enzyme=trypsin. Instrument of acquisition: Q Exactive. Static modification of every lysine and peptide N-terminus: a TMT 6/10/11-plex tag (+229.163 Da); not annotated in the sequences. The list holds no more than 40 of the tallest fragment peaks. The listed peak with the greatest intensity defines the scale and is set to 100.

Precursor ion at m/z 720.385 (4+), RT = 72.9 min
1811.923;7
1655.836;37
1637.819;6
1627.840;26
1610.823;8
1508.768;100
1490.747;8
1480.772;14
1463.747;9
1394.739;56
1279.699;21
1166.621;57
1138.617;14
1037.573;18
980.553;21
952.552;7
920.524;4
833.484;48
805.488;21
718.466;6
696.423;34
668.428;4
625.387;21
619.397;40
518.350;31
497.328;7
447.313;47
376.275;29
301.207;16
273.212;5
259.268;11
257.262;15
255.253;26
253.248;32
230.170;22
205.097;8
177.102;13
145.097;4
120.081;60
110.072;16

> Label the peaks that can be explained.
110.072 imm(H), 120.081 imm(F), 177.102 internal-FG-CO, 205.097 internal-FG, 230.170 tag ion, 273.212 a1, 301.207 b1, 376.275 y1, 447.313 y2, 497.328 b3, 518.350 y3, 619.397 y4, 625.387 b4, 668.428 a5, 696.423 b5, 718.466 y5, 805.488 a6, 833.484 b6, 920.524 y7, 952.552 a7, 980.553 b7, 1037.573 b8, 1138.617 a9, 1166.621 b9, 1279.699 b10, 1480.772 a12, 1490.747 b12-H2O, 1508.768 b12, 1627.840 a13, 1637.819 b13-H2O, 1655.836 b13, 1811.923 b15

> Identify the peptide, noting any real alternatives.
APVQAHFGELDNFVGFSDVTAAK (strong)